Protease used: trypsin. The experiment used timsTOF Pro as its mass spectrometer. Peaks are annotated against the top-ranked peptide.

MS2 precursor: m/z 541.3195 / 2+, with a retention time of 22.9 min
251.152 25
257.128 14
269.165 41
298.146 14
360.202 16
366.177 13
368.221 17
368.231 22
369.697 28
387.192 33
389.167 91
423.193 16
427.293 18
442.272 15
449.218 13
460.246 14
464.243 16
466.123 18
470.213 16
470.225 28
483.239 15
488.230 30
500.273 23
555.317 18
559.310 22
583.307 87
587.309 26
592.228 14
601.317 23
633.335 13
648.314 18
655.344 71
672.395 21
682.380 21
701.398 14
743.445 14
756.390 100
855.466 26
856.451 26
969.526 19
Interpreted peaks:
  269.165 y2
  368.231 y3
  655.344 y6
  756.390 y7
  855.466 y8
  427.293 b4
  251.152 y2-H2O
  369.697 y7-H2O++
  387.192 internal ATDV
  389.167 internal TATD
Candidates, best first:
  ILVTATDVLH | high, 99%
Modifications: none
Calculated monoisotopic mass: 1080.6179 Da
Precursor error: +6.0 ppm
Bond coverage: 5 of 9
Measured neutral mass: 1080.624 Da
Cleavage: one end was not made by the enzyme
Order not shown by the fragments: A5-D7, L9-H10